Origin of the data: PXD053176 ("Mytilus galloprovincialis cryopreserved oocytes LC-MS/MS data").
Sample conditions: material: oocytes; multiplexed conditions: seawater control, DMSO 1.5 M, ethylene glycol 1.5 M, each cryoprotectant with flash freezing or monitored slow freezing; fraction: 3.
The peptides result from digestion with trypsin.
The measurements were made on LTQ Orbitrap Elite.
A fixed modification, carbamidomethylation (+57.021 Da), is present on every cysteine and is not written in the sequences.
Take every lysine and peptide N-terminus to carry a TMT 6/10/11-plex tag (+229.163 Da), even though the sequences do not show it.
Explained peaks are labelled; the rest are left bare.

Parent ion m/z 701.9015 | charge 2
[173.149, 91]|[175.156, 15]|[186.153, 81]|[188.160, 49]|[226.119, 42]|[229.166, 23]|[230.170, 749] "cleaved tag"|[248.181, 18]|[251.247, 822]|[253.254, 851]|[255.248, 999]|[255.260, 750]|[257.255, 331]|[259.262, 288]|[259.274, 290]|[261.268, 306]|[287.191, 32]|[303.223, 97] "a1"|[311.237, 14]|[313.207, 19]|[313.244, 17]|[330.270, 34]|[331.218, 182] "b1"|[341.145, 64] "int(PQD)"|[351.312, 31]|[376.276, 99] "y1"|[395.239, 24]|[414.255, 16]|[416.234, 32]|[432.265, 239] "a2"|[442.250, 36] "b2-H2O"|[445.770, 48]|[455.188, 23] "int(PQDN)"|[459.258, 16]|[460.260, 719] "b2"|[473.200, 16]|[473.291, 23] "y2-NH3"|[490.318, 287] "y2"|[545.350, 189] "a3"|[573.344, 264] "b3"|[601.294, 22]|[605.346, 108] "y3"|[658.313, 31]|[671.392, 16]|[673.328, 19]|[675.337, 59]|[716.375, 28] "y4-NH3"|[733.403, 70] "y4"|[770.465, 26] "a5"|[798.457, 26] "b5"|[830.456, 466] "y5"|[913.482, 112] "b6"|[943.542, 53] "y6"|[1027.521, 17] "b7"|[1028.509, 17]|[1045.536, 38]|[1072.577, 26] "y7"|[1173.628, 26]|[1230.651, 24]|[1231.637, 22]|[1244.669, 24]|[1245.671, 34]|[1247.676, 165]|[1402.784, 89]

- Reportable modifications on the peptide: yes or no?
  No, none to report.

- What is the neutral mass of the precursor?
  From (m/z − 1.00728) × 2 we get 1401.788 Da.

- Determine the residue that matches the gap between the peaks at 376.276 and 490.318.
  Subtraction gives 114.042, which matches the residue mass of asparagine (N) (114.043).

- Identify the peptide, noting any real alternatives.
  TELPQDNK 0.99

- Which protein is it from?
  Uncharacterized protein (MGAL_10B022346, A0A8B6ETT5), residues 711 to 718.

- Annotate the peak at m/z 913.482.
  m/z 913.482 is labelled b6, which refers to the first 6 residues (TELPQD), charge 1+.

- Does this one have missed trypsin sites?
  No site was missed.

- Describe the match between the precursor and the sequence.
  Calc. m/z 701.9007, error +1.1 ppm.